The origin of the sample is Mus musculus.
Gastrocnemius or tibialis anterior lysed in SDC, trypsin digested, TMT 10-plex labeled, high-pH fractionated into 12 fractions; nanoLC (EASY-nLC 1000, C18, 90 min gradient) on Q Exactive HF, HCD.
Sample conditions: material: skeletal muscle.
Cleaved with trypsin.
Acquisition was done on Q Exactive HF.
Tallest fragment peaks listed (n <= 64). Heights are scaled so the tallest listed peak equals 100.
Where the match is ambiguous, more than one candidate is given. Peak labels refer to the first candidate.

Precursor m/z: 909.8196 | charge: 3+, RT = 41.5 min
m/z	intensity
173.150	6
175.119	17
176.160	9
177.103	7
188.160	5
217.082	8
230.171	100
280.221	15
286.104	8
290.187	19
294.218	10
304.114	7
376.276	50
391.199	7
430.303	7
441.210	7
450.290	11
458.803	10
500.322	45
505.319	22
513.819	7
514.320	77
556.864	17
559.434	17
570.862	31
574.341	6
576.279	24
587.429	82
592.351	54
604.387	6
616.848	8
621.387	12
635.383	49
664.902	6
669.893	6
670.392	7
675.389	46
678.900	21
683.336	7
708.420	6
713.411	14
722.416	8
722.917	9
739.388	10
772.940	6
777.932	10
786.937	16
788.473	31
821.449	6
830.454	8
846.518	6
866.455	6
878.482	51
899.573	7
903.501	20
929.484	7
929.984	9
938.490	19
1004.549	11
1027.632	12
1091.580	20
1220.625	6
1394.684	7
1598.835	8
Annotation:
tag ion	230.171
b1	587.429
b6 2+	514.320
y3	592.351
y1	376.276
b8 2+	635.383
y4-CH4SO	675.389
y5-CH4SO	788.473
b7 2+	570.862
y2	505.319
b9 2+	678.900
y6-CH4SO	903.501
y8-CH4SO	1091.580
b14 2+	938.490
a1	559.434
b11 2+	786.937
b10-H2O 2+	713.411
b6	1027.632
b5 2+	450.290
y7-CH4SO	1004.549
b1 2+	294.218
y4	739.388
b11-H2O 2+	777.932
b14-NH3 2+	929.984
b10 2+ iso1	722.917
b12 2+	830.454
b10 2+	722.416
internal ESS-H2O	286.104
internal ES	217.082
b14-H2O 2+	929.484
b5	899.573
b9-NH3 2+	670.392
internal ESS	304.114
y11-CH4SO	1394.684
internal PGTGQ	441.210
y9-CH4SO	1220.625
b9-H2O 2+	669.893
b12-H2O 2+	821.449
y3-H2O	574.341
Proposed peptides: {"(+229.16)-K(+229.16)PGTGQLESSESTDLM(+15.99)SEK(+229.16)": "very high, 99%"}
Molecular formula: C106[13C]12H198N25[15N]3O42S | Error: +4.3 ppm | Explained intensity: 73% | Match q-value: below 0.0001 | From protein: Cardiomyopathy-associated protein 5 (Cmya5, Q70KF4) | Organism: Mus musculus | Neutral mass: 2726.437 Da | Residues the ladder does not order: P2-G5, T13-D14